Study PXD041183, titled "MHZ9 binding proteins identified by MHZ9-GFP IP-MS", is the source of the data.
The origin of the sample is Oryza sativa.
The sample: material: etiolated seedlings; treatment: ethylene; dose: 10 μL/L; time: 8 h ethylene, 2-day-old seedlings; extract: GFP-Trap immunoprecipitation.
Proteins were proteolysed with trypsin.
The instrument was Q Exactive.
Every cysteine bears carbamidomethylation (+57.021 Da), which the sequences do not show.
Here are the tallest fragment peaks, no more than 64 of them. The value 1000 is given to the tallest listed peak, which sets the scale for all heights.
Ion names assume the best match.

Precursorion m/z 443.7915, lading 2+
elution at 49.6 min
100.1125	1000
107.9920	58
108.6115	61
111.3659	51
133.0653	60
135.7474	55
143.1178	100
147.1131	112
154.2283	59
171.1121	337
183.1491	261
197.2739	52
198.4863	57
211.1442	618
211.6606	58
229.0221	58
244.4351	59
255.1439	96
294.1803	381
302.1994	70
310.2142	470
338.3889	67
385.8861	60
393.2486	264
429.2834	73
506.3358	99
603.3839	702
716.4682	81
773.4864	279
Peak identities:
147.11  y1 +K
294.18  y2 +F
393.25  y3 +V
506.34  y4 +L
603.38  y5 +P
302.20  y5²⁺
716.47  y6 +L
773.49  y7 +G
171.11  b2 +LG
143.12  a2
183.15  int. LP-CO
211.14  int. LP
310.21  int. PLV
Rank 1: LGLPLVFK
ID confidence: 0.99
PTMs: none
Monoisotopic mass: 885.5688 Da
Precursor mass error: -0.4 ppm
Backbone bonds with an ion: 7 of 7